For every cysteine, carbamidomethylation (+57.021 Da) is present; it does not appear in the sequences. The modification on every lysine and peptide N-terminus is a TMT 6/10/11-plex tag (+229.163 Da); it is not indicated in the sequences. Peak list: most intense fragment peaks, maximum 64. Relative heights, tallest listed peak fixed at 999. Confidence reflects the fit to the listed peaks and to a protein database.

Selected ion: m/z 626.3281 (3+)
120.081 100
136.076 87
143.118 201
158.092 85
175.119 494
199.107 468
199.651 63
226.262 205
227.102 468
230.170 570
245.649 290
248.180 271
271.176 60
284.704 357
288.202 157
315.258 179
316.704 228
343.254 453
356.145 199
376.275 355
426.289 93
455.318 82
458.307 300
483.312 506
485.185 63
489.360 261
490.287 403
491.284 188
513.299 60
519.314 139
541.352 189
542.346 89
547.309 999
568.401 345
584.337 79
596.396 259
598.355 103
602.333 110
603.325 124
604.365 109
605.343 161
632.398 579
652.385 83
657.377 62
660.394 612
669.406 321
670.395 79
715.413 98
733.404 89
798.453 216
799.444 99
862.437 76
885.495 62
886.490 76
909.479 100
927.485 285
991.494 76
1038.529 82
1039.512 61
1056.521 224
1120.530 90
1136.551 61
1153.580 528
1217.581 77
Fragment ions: y1-NH3 = 158.092, y1 = 175.119, cleaved tag = 230.170, y2-NH3 = 271.176, y2 = 288.202, a1 = 315.258, b1 = 343.254, internal-PEE = 356.145, b2-CH4SO = 426.289, y4 = 458.307, b3-CH4SO = 483.312, internal-PEEE = 485.185, b2 = 490.287, a3 = 519.314, b3 = 547.309, b4-CH4SO = 596.396, y5 = 605.343, a4 = 632.398, b4 = 660.394, y6-CH4SO = 669.406, y6 = 733.404, y7 = 862.437, b6 = 886.490, y8-CH4SO = 927.485, y8 = 991.494, y9 = 1120.530, y10-CH4SO = 1153.580, y10 = 1217.581
Possible sequences:
#1 IM[Oxidation]GIPEEEQM[Oxidation]GLLR | 0.99
Molecular formula: C77[13C]4H138N19[15N]O26S2
Monoisotopic mass: 1875.9637 Da
Intensity explained: 57%
From protein: Myosin-9 (MYH9, P35579)
Position in protein: 328-341
Protein's organism: Homo sapiens
Observed mass: 1875.962 Da
Residues whose order the peaks leave open: G11-L12

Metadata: Sampled organism(s): Homo sapiens. Recorded for this sample: strain: SaOS-2; material: osteosarcoma cells; tmt mix: MST4 overexpression and empty vector control, three replicates each. Proteins were digested with trypsin. Acquisition: HCD on Orbitrap Fusion.